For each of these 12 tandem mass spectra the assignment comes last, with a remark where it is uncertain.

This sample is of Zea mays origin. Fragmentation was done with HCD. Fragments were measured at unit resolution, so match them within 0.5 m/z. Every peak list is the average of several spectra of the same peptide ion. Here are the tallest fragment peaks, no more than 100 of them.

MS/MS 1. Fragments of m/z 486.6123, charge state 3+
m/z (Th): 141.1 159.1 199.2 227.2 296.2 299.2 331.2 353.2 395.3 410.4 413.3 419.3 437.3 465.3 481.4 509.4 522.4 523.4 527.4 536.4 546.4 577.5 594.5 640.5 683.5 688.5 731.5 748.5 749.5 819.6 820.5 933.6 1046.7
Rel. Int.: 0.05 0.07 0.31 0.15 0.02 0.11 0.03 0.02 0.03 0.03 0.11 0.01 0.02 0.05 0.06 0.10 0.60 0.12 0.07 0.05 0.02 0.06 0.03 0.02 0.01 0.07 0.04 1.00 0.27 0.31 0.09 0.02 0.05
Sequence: ILNANIAPEPLHR (90%)
Calculated mass: 1456.8150 Da; Share of listed intensity explained: 76%; Bond coverage: 5 of 12
Marked peaks: 748.5 = y6, 522.4 = y4, 819.6 = y7, 199.2 = a2, 749.5 = y6 iso1, 227.2 = b2, 523.4 = y4 iso1, 509.4 = b5-NH3, 820.5 = y7 iso1, 1046.7 = y9, 731.5 = y6-NH3, 410.4 = y7++

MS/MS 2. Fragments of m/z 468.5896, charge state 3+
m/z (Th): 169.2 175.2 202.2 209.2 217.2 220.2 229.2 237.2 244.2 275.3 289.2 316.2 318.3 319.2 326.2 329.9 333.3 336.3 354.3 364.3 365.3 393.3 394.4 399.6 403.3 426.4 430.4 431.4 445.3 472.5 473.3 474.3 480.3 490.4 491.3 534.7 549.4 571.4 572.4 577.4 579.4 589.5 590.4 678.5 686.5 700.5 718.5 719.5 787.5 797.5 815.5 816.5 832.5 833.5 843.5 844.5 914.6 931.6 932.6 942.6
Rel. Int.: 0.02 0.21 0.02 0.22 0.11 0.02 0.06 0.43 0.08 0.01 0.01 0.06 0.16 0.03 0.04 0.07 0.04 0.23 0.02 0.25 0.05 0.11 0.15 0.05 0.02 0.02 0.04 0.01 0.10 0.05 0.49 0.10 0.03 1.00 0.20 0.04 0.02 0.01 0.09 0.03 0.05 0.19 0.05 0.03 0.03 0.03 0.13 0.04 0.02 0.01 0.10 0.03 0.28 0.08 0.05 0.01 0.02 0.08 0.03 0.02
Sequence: HVVHVNEVPFAR (99%)
Calculated mass: 1402.7470 Da; Share of listed intensity explained: 75%; Bond coverage: 9 of 11
Marked peaks: 490.4 = y4, 473.3 = b4, 237.2 = b2, 832.5 = y7, 336.3 = b3, 209.2 = a2, 175.2 = y1, 491.3 = y4 iso1, 589.5 = y5, 318.3 = b3-H2O, 718.5 = y6, 393.3 = y3, 445.3 = a4, 474.3 = b4 iso1, 815.5 = b7, 572.4 = b5, 833.5 = y7 iso1, 931.6 = y8, 229.2 = y2-NH3, 590.4 = y5 iso1, 719.5 = y6 iso1, 686.5 = b6, 700.5 = y6-H2O, 932.6 = y8 iso1, 816.5 = b7 iso1, 914.6 = b8

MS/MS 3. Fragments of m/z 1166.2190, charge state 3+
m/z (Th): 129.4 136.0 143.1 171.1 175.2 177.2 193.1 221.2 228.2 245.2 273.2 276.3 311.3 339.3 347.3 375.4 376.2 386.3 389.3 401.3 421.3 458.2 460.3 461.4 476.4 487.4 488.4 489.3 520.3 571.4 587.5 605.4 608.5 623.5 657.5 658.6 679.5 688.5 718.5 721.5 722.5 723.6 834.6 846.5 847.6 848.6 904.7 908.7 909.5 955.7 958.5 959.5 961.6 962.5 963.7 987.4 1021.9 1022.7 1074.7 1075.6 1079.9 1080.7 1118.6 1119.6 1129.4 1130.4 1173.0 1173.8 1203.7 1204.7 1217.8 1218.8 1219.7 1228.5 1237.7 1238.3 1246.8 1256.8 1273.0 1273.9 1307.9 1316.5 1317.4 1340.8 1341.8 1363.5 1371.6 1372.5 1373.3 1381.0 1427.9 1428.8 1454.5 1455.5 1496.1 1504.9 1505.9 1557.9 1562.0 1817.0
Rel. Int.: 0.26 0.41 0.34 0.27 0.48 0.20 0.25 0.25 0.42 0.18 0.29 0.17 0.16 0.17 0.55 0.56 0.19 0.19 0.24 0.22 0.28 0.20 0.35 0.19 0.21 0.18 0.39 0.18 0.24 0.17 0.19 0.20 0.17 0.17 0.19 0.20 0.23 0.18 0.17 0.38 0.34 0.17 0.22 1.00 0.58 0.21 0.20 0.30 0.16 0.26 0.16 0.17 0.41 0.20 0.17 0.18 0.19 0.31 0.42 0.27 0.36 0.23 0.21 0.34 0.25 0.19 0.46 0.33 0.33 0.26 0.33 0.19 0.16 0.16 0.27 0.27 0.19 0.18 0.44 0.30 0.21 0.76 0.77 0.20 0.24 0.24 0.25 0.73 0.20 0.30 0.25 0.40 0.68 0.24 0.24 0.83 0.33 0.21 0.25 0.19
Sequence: GIGFITFQ(deam)SAESVDNIMQ(deam)ESHELDGTTVVVDR (75%); alternatively GIGFITFQ(deam)SAESVDN(deam)IMQESHELDGTTVVVDR (20%)
These differ only in where the modification sits.
Marked peaks under the best match: 846.5 = y8, 1316.5 = y24++, 1454.5 = y26++, 847.6 = y8 iso1, 375.4 = b4, 175.2 = y1, 1173.0 = y21++, 1273.0 = y23++, 228.2 = b3, 1074.7 = y10, 961.6 = y9, 488.4 = y4 or b5, 143.1 = a2, 1203.7 = y11, 1022.7 = y18++, 908.7 = y16++, 273.2 = y2-NH3, 171.1 = b2, 1237.7 = y22++, 1075.6 = y10 iso1, 1204.7 = y11 iso1, 1562.0 = y28++, 1427.9 = y13, 389.3 = y3, 1307.9 = y24-H2O++, 1340.8 = y12, 962.5 = y9 iso1, 587.5 = y5, 1817.0 = y16, 376.2 = b4 iso1, 688.5 = y6, 571.4 = b6-H2O, 718.5 = b7-H2O

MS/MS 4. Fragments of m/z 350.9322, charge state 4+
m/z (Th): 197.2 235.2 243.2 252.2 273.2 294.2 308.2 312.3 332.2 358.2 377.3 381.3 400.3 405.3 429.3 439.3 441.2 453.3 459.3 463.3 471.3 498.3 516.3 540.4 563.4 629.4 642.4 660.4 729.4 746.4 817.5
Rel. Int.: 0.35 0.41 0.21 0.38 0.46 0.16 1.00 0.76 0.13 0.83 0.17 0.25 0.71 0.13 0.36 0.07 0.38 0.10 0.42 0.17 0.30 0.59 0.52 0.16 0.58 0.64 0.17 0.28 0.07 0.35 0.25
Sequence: ILGHYASPYSHR (90%)
Calculated mass: 1399.6997 Da; Share of listed intensity explained: 18%; Bond coverage: 3 of 11
Marked peaks: 312.3 = y2, 746.4 = y6, 817.5 = y7, 381.3 = y3-H2O, 642.4 = y5-NH3, 294.2 = y2-H2O, 729.4 = y6-NH3

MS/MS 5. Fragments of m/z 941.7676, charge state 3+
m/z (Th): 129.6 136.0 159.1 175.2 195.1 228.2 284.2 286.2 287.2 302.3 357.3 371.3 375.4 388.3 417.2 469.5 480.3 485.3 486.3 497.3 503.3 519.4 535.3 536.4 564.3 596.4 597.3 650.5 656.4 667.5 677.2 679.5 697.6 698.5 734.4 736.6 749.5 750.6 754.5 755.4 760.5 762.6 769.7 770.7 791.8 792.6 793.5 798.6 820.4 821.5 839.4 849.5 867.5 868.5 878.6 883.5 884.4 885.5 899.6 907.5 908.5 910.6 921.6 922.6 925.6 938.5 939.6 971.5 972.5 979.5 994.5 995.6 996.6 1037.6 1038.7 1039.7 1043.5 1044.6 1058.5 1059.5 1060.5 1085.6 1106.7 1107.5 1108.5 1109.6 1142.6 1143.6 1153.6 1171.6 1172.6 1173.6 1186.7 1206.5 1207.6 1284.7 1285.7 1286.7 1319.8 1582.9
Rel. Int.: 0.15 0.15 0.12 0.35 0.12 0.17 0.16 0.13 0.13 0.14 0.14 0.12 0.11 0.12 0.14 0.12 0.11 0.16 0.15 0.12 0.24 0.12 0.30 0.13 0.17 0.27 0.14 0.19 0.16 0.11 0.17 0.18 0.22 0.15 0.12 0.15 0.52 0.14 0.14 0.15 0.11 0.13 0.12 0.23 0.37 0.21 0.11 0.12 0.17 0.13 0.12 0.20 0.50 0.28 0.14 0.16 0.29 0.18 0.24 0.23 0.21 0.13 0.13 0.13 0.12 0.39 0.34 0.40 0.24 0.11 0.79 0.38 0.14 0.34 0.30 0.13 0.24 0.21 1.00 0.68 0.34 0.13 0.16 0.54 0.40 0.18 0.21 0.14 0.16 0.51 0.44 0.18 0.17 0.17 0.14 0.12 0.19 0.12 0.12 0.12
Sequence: GHSSQVTGLAVDTNGDIISSSM(ox)DC(cam)TVR (99%)
Calculated mass: 2822.2811 Da; Share of listed intensity explained: 38%; Bond coverage: 16 of 26
Marked peaks: 1058.5 = y9, 1059.5 = y9 iso1, 1171.6 = y10, 867.5 = b9, 1172.6 = y10 iso1, 971.5 = y8, 938.5 = b10, 175.2 = y1, 1037.6 = b11, 535.3 = y4, 884.4 = y7, 868.5 = b9 iso1, 596.4 = b6, 972.5 = y8 iso1, 770.7 = b16++, 849.5 = b9-H2O, 650.5 = y5, 885.5 = y7 iso1, 883.5 = b18++, 754.5 = b8, 597.3 = b6 iso1, 357.3 = y3-H2O, 536.4 = y4 iso1, 910.6 = a10, 1284.7 = y11, 195.1 = b2, 519.4 = b11++, 497.3 = b5, 839.4 = a9, 375.4 = y3

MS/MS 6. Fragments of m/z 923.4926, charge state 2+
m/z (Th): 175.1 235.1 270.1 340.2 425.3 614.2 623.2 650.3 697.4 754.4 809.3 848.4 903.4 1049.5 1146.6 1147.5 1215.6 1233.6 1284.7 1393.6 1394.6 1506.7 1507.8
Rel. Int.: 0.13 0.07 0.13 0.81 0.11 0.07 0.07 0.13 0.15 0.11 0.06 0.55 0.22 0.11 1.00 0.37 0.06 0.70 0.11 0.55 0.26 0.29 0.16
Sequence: ILILC(cam)SPSNPTGSVYPK (90%)
Calculated mass: 1844.9706 Da; Share of listed intensity explained: 86%; Bond coverage: 7 of 16
Marked peaks: 1146.6 = y11, 340.2 = b3, 1233.6 = y12, 848.4 = y8, 1393.6 = y13, 1147.5 = y11 iso1, 1506.7 = y14, 1394.6 = y13 iso1, 1507.8 = y14 iso1, 697.4 = y13++, 650.3 = y6, 1049.5 = y10, 754.4 = y14++, 425.3 = a4, 1215.6 = y12-H2O

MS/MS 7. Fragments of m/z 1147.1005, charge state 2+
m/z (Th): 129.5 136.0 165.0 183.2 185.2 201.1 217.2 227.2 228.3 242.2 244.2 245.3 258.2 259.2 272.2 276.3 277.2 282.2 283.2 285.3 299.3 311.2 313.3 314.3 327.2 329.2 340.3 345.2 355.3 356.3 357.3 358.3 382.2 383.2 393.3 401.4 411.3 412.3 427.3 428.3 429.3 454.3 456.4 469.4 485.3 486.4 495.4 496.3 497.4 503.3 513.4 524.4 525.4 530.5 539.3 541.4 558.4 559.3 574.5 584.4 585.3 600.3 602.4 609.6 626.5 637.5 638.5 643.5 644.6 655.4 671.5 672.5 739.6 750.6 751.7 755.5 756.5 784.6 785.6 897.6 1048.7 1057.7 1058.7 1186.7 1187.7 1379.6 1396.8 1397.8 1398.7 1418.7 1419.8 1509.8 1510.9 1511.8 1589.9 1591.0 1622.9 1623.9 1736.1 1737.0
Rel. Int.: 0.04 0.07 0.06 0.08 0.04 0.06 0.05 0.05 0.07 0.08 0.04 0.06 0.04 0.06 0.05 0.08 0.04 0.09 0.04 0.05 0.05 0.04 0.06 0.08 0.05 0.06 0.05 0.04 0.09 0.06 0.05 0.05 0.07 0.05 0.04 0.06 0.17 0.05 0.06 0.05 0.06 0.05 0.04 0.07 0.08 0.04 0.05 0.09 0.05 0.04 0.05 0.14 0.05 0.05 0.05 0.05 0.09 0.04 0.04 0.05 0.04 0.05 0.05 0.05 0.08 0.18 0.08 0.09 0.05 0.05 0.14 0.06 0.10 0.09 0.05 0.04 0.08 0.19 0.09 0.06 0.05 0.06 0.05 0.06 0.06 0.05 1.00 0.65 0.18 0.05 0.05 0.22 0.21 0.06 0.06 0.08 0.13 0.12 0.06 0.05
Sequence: FPLAELLLPLEC(cam)SPVEYFR (99%)
Calculated mass: 2292.1864 Da; Share of listed intensity explained: 50%; Bond coverage: 10 of 18
Marked peaks: 1396.8 = y11, 1397.8 = y11 iso1, 1509.8 = y12, 1510.9 = y12 iso1, 784.6 = b7, 411.3 = b4-H2O, 671.5 = b6, 1622.9 = y13, 1623.9 = y13 iso1, 558.4 = b5, 643.5 = a6, 785.6 = b7 iso1, 485.3 = y3, 756.5 = a7, 1057.7 = y8, 429.3 = b4, 1186.7 = y9, 401.4 = a4, 1736.1 = y14, 245.3 = b2, 672.5 = b6 iso1, 412.3 = b4-H2O iso1, 340.3 = b3-H2O, 1737.0 = y14 iso1, 530.5 = a5, 217.2 = a2, 1379.6 = y11-NH3, 1058.7 = y8 iso1, 358.3 = b3, 227.2 = b2-H2O, 559.3 = b5 iso1, 755.5 = y12++

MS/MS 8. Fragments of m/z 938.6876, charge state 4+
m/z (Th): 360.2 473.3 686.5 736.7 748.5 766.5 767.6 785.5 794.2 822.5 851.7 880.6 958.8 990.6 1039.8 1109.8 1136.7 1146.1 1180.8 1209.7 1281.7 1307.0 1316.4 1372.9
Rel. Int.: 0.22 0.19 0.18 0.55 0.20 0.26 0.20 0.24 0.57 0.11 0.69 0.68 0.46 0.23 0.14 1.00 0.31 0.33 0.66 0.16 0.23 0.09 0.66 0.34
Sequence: FRPEVHNPYFAIDDEEEEAAAEALKLDDEFEL (90%)
Calculated mass: 3750.7213 Da; Share of listed intensity explained: 68%; Bond coverage: 9 of 31
Marked peaks: 1109.8 = b18++, 851.7 = b14++, 880.6 = y7 or b7, 1316.4 = b23++, 1180.8 = b20++, 794.2 = b13++, 736.7 = b12++, 1372.9 = b24++, 766.5 = b6, 990.6 = y8-H2O, 748.5 = b6-H2O, 1307.0 = y23++

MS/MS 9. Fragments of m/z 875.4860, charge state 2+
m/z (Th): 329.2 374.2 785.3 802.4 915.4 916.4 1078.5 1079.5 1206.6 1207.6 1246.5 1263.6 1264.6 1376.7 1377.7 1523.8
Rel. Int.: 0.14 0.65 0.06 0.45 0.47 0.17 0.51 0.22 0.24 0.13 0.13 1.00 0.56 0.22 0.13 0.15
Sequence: IIFIGQYINSQVAQR (99%)
Calculated mass: 1748.9574 Da; Share of listed intensity explained: 95%; Bond coverage: 6 of 14
Marked peaks: 1263.6 = y11, 374.2 = y3 or b3, 1264.6 = y11 iso1, 1078.5 = y9, 915.4 = y8, 802.4 = y7, 1206.6 = y10, 1079.5 = y9 iso1, 1376.7 = y12 or b12, 916.4 = y8 iso1, 1523.8 = y13, 1246.5 = y11-NH3, 1207.6 = y10 iso1, 785.3 = y7-NH3

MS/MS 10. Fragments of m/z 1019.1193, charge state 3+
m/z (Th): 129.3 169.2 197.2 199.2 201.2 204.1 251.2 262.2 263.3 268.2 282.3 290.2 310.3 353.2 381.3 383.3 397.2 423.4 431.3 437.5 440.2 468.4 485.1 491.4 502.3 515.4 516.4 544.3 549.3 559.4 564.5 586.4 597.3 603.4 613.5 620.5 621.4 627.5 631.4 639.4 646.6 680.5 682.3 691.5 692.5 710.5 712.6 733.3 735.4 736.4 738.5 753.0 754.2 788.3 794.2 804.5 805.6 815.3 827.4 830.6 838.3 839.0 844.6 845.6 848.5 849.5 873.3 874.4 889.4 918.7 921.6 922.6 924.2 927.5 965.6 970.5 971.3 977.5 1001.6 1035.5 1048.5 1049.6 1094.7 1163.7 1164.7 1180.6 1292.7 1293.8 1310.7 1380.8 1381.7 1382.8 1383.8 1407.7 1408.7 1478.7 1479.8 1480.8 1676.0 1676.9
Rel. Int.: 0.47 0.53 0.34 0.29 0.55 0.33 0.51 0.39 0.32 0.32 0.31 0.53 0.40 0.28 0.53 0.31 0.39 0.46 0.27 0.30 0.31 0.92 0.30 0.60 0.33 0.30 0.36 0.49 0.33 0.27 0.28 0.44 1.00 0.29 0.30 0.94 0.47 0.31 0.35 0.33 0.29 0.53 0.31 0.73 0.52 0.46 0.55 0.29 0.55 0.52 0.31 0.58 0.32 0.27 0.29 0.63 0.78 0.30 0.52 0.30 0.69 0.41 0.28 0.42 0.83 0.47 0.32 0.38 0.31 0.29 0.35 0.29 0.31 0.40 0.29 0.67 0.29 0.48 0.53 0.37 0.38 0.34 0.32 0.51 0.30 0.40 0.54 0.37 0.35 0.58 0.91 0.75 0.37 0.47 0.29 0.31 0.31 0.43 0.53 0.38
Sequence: HLPSN(deam)AALC(cam)ESEAPVADEDAELDETQSR (99%)
Calculated mass: 3054.3360 Da; Share of listed intensity explained: 29%; Bond coverage: 14 of 27
Marked peaks: 620.5 = y5, 1381.7 = b13, 848.5 = y7, 805.6 = b8, 1382.8 = b13 iso1, 691.5 = b13++, 838.3 = y15++, 491.4 = y4, 735.4 = y6, 1292.7 = y11, 1163.7 = y10, 977.5 = y8, 849.5 = y7 iso1, 1407.7 = y12, 262.2 = y2, 1048.5 = y9, 1293.8 = y11 iso1, 1310.7 = b12, 1478.7 = y13 or b14, 1164.7 = y10 iso1, 830.6 = y7-H2O, 965.6 = b9, 1408.7 = y12 iso1, 603.4 = b6-H2O or y5-NH3

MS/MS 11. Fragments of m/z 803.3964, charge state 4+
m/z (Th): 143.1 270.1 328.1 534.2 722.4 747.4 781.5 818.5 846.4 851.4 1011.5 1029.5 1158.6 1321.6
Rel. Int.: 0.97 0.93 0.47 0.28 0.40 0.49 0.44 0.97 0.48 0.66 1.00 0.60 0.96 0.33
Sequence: GLVVGLNHHSGDPIDPQM(ox)EGIFDNYSVKR (60%)
Marked peaks: 1011.5 = y8-NH3, 143.1 = a2, 270.1 = b3, 747.4 = b15-H2O++

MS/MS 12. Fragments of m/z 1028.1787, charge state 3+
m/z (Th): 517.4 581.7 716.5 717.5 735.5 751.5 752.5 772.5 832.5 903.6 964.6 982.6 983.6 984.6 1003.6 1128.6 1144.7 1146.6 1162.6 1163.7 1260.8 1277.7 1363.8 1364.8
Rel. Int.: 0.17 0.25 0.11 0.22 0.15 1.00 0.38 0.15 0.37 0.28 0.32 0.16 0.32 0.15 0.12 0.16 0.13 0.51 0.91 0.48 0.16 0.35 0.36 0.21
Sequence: IPLYDDSVSSSILDTLSNPTGGVPHADPSK (90%)
Calculated mass: 3081.5142 Da; Share of listed intensity explained: 78%; Bond coverage: 8 of 29
Marked peaks: 751.5 = y7, 1162.6 = y12, 1146.6 = b11-H2O, 1163.7 = y12 iso1, 752.5 = y7 iso1, 832.5 = y8-H2O, 1363.8 = y14, 1277.7 = b12, 964.6 = y10, 903.6 = b8 or y18++, 717.5 = b6, 1364.8 = y14 iso1, 517.4 = y5, 1144.7 = y12-H2O, 1003.6 = y20++